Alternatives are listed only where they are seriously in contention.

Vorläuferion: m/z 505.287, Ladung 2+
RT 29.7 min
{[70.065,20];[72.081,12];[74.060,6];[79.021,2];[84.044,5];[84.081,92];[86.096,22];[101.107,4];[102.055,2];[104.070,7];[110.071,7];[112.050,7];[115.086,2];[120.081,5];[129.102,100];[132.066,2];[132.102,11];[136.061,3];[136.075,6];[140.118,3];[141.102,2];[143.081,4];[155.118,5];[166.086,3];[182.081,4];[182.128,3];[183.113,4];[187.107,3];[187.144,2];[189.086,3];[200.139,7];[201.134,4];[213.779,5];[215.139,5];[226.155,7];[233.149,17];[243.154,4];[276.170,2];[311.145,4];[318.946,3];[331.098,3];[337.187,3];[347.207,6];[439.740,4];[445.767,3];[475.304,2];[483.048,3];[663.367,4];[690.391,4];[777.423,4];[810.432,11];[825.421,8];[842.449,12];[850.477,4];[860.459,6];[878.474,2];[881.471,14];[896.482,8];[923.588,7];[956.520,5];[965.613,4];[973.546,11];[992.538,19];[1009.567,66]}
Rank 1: KAFKQSSTL
Chance of being right: 95%
Formula: C45H76N12O14; Cleavages seen: 7 of 8; Residues whose order the peaks leave open: Q5-S6
Fragment ions: 132.102 y1+, 233.149 y2+, 663.367 y6+, 810.432 y7+, 881.471 y8+, 200.139 b2+, 347.207 b3+, 475.304 b4+, 690.391 b6+, 777.423 b7+, 878.474 b8+, 439.740 b8++, 215.139 y2-H2O+, 182.128 b2-H2O+, 183.113 b2-NH3+, 337.187 b6-NH3++, 860.459 b8-H2O+, 101.107 a1+, 850.477 a8+, 1009.567 prec+, 74.060 Imm-T, 84.044 Imm-Q-NH3, 84.081 Imm-K-NH3, 86.096 Imm-L/I, 120.081 Imm-F

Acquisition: The study's record names Homo sapiens and Human immunodeficiency virus 1. The sample: strain: CD4.221-C*12:02; material: B lymphoblastoid cells; treatment: HIV-1 NL4-3 infection; genotype: virus wild type; time: 3 days post infection; extract: HLA class I peptides (W6/32 immunoprecipitation); fraction: odd fraction pool. The peptides were measured without protease digestion. Source instrument: Q Exactive HF.